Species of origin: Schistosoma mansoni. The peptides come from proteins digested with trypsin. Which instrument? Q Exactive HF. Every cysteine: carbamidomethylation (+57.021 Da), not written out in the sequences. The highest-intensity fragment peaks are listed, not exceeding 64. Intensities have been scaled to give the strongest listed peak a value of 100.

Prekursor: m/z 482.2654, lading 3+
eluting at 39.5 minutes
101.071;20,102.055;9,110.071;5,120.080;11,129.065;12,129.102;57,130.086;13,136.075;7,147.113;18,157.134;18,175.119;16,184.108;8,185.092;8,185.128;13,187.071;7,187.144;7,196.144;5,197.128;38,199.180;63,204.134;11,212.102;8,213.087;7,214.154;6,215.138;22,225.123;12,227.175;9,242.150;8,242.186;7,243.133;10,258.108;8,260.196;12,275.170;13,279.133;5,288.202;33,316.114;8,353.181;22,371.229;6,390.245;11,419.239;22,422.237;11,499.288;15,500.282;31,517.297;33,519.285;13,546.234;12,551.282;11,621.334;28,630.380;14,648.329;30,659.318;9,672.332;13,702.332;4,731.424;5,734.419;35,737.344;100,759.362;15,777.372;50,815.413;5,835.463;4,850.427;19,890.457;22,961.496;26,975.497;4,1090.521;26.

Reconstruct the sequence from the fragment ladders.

The 3+ precursor ion, m/z 482.2654, has neutral mass 1443.774 Da.

y ions read from the C-terminal end; the starting point is water plus a proton (19.018):
y1 147.113: +128.095 = K
y2 260.196: +113.083 = L/I
y4 517.297: +257.101 = a gap that could be A + W, or C(+57.02) + P, or E + Q
y5 630.380: +113.083 = L/I
y6 731.424: +101.044 = T
y8 975.497: +244.073 = a gap that could be D + E, or M(+15.99) + P
y9 1090.521: +115.024 = D
Intact peptide (MH+) less the final y ion: 354.26 = a gap (residues unknown)

b series (read from the N-terminus; start 1.007, a proton):
b2 227.175: +226.168 = a gap consistent with L/I + L/I
b? 815.413: +588.238 = a gap (residues unknown)

From b 227.175, y 1090.521 and the neutral mass: 128.09 = K

Reading, N- to C-terminus: [gap 226.168]KD[gap 244.073]TL[gap 257.101]LK (unresolved stretches are given as masses). L = Leu or Ile.

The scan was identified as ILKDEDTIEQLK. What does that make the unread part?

Gap 226.168 -> IL (226.168)
Gap 244.073 -> ED (244.070)
Gap 257.101 -> EQ (257.101)
Its calculated mass is 1443.782 Da, and the precursor gives 1443.774.

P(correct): 99%
Annotation: 101.071 [immonium Q], 102.055 [immonium E], 129.102 [y1-H2O], 130.086 [y1-NH3], 147.113 [y1], 199.180 [a2], 227.175 [b2], 242.186 [y2-H2O], 260.196 [y2], 371.229 [y3-NH3], 499.288 [y4-H2O], 517.297 [y4], 630.380 [y5], 731.424 [y6], 815.413 [b7], 975.497 [y8], 1090.521 [y9]
Probably co-isolated: ELQLALEEESRK (3+, m/z 482.26): 243.133 [b2], 390.245 [y3], 519.285 [y4], 648.329 [y5], 777.372 [y6], 890.457 [y7], 961.496 [y8]